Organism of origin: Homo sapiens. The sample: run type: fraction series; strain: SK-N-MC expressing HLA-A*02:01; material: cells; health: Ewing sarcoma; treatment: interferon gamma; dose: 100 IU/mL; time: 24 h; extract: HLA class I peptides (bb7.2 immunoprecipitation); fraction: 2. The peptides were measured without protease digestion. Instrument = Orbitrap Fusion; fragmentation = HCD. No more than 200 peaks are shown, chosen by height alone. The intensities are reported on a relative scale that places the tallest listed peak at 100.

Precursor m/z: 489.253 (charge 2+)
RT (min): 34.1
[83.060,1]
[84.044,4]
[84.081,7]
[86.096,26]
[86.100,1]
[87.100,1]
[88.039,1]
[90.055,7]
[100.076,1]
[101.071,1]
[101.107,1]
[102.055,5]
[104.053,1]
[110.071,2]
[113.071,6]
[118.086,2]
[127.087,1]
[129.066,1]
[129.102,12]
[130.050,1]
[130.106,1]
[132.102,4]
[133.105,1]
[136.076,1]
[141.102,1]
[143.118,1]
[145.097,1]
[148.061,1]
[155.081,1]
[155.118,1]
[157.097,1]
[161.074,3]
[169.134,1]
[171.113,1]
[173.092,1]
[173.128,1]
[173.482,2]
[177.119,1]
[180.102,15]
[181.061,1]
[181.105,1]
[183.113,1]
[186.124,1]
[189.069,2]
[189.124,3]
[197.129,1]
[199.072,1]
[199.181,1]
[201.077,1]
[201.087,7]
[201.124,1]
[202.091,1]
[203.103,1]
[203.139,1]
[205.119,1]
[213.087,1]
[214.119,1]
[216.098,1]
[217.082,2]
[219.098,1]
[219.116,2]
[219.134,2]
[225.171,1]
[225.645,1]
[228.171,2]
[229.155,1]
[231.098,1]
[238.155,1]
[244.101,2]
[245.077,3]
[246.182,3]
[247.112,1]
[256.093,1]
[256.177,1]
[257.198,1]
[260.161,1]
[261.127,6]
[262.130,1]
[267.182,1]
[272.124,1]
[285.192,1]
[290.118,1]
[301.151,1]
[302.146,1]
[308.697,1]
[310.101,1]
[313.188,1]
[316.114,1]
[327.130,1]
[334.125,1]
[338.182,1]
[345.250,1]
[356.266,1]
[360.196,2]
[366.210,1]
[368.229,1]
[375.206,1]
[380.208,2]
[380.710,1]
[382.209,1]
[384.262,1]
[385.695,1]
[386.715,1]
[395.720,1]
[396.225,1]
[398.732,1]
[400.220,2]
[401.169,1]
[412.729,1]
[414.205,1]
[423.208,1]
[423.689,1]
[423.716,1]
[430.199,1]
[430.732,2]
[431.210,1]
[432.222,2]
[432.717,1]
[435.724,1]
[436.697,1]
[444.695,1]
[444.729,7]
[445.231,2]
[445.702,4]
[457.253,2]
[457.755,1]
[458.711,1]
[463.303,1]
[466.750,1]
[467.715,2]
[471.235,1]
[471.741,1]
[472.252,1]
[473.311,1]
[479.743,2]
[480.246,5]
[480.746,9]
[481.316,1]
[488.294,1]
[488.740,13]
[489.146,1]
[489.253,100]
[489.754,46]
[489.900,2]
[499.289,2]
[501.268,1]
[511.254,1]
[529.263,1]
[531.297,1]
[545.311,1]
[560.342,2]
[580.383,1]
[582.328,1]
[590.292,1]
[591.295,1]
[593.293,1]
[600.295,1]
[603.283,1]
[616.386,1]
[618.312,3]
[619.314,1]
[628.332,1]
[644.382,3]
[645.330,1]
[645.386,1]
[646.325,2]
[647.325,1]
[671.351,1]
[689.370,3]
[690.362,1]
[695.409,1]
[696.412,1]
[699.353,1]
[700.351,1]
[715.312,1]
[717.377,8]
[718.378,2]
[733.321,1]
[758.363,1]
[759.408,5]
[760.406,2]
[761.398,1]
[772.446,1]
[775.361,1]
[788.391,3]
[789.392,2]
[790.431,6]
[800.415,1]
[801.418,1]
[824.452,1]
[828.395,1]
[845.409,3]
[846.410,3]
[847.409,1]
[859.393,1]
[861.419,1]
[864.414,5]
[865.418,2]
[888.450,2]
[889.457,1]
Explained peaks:
y1 +A	90.055
y2 +E	219.098
y3 +D	334.125
y6 +KGV	618.312
y7 +V	717.377
y8 +M[Oxidation]	864.414
b2 +IM[Oxidation]	261.127
b3 +V	360.196
b5 +KG	545.311
b6 +V	644.382
b7 +D	759.408
b7²⁺	380.208
b8 +E	888.450
b8²⁺	444.729
y2-H2O	201.087
y3-H2O	316.114
y6-H2O	600.295
y8-CH4SO	800.415
y8-H2O	846.410
b2-CH4SO	197.129
b5-CH4SO	481.316
b6-CH4SO	580.383
b7-CH4SO	695.409
b8-CH4SO	824.452
b8-H2O²⁺	435.724
a6	616.386
parent-CH4SO²⁺	457.253
parent-H2O²⁺	480.246
parent²⁺	489.253
GVD internal	272.124
VKG internal	285.192
M[Oxidation]VK internal	375.206
VKGV internal	384.262
KGVD internal	400.220
GVDE internal	401.169
immonium E-H2O	84.044
immonium K-NH3	84.081
immonium L/I	86.096
immonium D	88.039
immonium K	101.107
immonium E	102.055
immonium M	104.053
immonium L/I M+1	87.100
y2-H2O M+1	202.091
b2 M+1	262.130
b7²⁺ M+1	380.710
b8²⁺ M+1	445.231
parent-CH4SO²⁺ M+1	457.755
parent²⁺ M+1	489.754
y6 M+1	619.314
b6 M+1	645.386
b7-CH4SO M+1	696.412
y7 M+1	718.378
b7 M+1	760.406
y8-CH4SO M+1	801.418
y8-H2O M+1	847.409
y8 M+1	865.418
b8 M+1	889.457
Ranking:
1) IM[Oxidation]VKGVDEA (99%)
Molecular formula: C41H72N10O15S
Theoretical neutral mass: 976.4899 Da
Matched intensity: 59%
Organism: Homo sapiens
Probably mixed in: GMTESQVKV (2+), giving y1 118.086, b2 189.069, y2 246.182, b3 290.118, y3 345.250, y4 473.311, y5 560.342, b7 733.321, y7 790.431, b8 861.419